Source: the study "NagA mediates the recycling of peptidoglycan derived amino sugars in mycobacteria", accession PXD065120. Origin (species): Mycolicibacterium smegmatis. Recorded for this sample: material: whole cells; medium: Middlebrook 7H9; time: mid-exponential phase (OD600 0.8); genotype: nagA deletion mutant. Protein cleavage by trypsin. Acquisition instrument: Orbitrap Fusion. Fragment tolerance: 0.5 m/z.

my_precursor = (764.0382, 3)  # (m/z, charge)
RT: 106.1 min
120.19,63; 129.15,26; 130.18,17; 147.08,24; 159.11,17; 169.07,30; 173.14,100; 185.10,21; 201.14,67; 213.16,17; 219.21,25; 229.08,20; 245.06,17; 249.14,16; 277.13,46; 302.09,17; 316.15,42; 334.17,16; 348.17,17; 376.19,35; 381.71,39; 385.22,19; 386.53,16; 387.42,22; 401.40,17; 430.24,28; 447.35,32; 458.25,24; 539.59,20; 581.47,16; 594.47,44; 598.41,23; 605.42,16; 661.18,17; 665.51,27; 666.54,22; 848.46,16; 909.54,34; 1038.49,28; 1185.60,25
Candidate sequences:
#1 TVFWNGPM(ox)GVFEFPAFAAGTK 99%
Mods: oxidation on M8; Formula: C110H152N24O28S; Cleavages seen: 11 of 20; Order not shown by the fragments: T1-V2, W4-V10, A18-T20
Ion assignments:
147.08  y1
376.19  y4
447.35  y5
594.47  y6
665.51  y7
381.71  y8(2+)
909.54  y9
1038.49  y10
1185.60  y11
201.14  b2
348.17  b3
129.15  y1-H2O
430.24  y5-NH3
173.14  a2
120.19  imm F
159.11  imm W